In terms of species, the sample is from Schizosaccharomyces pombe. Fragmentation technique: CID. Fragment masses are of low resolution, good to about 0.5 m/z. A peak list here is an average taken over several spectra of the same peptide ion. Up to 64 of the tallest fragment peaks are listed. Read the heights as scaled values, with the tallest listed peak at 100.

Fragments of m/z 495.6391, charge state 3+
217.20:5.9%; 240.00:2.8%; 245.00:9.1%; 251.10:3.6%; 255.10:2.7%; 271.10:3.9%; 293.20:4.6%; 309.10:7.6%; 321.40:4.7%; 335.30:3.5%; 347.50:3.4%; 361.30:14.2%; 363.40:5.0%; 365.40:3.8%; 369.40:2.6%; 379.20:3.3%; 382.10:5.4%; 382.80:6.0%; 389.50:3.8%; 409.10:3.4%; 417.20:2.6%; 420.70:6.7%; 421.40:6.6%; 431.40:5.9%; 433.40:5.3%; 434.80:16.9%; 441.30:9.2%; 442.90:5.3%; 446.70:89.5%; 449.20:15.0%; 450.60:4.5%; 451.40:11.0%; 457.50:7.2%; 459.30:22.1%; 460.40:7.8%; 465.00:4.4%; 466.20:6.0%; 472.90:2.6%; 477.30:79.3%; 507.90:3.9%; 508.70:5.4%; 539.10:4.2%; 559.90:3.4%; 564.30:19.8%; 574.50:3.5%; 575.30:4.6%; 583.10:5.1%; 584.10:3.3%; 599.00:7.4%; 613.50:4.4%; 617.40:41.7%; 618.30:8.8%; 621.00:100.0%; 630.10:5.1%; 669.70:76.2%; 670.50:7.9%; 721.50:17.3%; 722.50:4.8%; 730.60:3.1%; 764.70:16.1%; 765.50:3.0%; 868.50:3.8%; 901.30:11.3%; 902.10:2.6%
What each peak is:
y5	617.40
y6	764.70
y6++	382.80
y7	901.30
y7++	451.40
y8++	507.90
y9++	564.30
y10++	621.00
y11++	669.70
y11+++	446.70
b2	245.00
b6	721.50
b6++	361.30
b7	868.50
b7++	434.80
a2	217.20
y5 13C	618.30
b6 13C	722.50
Shortlist:
  FPILLHFPFLLK, probability 0.99
Modified residues: none
Chemical formula: C79H117N15O13
Cleavages seen: 7 of 11
Protein's organism: Schizosaccharomyces pombe
Order taken from the database: P8-K12